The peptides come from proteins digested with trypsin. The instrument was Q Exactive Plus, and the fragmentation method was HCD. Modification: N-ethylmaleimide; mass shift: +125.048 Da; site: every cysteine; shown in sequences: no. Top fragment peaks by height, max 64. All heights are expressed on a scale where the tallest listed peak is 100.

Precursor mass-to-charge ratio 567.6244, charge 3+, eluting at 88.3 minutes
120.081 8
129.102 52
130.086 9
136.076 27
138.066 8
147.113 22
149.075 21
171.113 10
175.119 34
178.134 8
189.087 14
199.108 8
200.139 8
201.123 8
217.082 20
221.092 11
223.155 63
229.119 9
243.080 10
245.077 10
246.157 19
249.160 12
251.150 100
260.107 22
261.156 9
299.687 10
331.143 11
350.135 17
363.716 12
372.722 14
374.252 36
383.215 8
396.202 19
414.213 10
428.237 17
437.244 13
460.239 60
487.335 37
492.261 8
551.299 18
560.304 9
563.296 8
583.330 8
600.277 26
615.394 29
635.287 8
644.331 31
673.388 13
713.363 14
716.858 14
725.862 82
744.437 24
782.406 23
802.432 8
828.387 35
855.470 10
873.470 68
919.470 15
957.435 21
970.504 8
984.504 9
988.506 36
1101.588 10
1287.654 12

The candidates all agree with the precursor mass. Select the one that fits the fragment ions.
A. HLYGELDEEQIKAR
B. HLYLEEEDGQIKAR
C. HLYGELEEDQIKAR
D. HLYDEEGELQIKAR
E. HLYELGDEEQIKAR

Option A. How many b and y ions does each candidate match? 21 for A, 11 for B, 16 for C, 11 for D and 19 for E.

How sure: 0.99
Ion assignments: 136.08 is imm(Y), 175.12 is y1, 200.14 is internal KA, 201.12 is internal LD-CO, 217.08 is internal DE-CO, 221.09 is internal YG, 223.16 is a2, 229.12 is internal LD, 245.08 is internal DE, 246.16 is y2, 251.15 is b2, 299.69 is y5-NH3²⁺, 350.14 is internal YGE, 363.72 is y6-H2O²⁺, 372.72 is y6²⁺, 374.25 is y3, 396.20 is b3-H2O, 414.21 is b3, 428.24 is y7-H2O²⁺, 437.24 is y7²⁺, 487.34 is y4, 551.30 is y9²⁺, 600.28 is b5, 615.39 is y5, 644.33 is y11²⁺, 713.36 is b6, 716.86 is y12-H2O²⁺, 725.86 is y12²⁺, 744.44 is y6, 782.41 is y13²⁺, 828.39 is b7, 855.47 is y7-H2O, 957.44 is b8, 970.50 is y8-H2O, 988.51 is y8, 1101.59 is y9, 1287.65 is y11